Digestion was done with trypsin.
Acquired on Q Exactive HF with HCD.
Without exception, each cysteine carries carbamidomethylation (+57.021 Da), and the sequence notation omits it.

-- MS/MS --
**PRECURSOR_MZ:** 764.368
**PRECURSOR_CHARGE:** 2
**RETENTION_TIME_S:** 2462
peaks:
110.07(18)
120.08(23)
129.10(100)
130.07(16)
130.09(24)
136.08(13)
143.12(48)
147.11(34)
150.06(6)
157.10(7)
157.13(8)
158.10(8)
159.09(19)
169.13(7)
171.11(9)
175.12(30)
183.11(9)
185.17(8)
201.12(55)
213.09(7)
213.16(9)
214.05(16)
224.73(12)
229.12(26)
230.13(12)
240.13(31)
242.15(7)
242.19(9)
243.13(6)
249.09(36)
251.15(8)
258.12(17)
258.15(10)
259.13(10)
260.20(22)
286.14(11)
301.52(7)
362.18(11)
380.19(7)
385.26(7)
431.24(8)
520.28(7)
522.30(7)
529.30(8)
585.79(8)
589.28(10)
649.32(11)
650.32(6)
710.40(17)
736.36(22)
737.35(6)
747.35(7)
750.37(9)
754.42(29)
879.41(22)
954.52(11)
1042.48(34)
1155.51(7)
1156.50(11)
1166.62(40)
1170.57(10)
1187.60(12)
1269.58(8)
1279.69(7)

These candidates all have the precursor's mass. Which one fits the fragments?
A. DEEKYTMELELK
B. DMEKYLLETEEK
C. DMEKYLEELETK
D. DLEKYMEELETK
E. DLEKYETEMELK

(E)
The number of matched b and y ions is 2 for A, 2 for B, 2 for C, 8 for D and 11 for E.

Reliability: 99%
Annotated peaks:
| m/z | ion |
|---|---|
| 129.10 | y1-H2O+ |
| 130.09 | y1-NH3+ |
| 136.08 | immonium Y |
| 147.11 | y1+ |
| 201.12 | a2+ |
| 229.12 | b2+ |
| 242.19 | y2-H2O+ |
| 260.20 | y2+ |
| 520.28 | y4+ |
| 585.79 | y9++ |
| 649.32 | b5+ |
| 650.32 | y10++ |
| 750.37 | y6+ |
| 879.41 | b7+ |
| 1042.48 | y8+ |
| 1170.57 | y9+ |